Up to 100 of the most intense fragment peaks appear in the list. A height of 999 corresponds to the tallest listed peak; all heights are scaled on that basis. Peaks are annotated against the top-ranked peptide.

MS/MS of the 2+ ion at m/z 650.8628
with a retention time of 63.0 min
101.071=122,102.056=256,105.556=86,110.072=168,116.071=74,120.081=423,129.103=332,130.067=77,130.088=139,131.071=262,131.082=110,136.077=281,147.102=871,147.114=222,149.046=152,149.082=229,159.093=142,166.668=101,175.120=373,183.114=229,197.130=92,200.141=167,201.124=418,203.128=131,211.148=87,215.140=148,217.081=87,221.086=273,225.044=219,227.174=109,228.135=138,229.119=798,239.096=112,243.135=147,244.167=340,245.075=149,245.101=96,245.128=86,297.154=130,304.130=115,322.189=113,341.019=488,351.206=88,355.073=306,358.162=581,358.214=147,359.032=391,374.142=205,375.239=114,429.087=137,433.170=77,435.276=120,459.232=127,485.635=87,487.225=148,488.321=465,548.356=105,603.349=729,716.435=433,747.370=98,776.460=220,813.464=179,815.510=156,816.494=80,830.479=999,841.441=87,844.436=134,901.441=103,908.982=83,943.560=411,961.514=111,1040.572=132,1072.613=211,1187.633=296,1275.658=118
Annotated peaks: 830.479: y7, 229.119: b2, 603.349: y5, 358.162: b3, 488.321: y4, 716.435: y6, 201.124: a2, 943.560: y8, 175.120: y1, 1187.633: y10, 102.056: E immonium, 1072.613: y9, 358.214: y3-NH3, 375.239: y3
Suggested sequence: LDELNIDLSLR
Confidence in the match: almost certain, 99%
PTMs: none | Theoretical neutral mass: 1299.7034 Da | Mass error: +5.9 ppm | Explained intensity: 37% | Bonds covered: 9 of 10 | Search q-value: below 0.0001 | Organism: Saccharomyces cerevisiae | Stretches of unproven order: S9-L10

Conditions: The sample was taken from Saccharomyces cerevisiae. Conditions of this sample: material: mitochondria; genotype: wild type; method: Orbitrap Exploris 480, DDA positive mode. Cleavage enzyme: trypsin. Tandem mass spectra were obtained by HCD.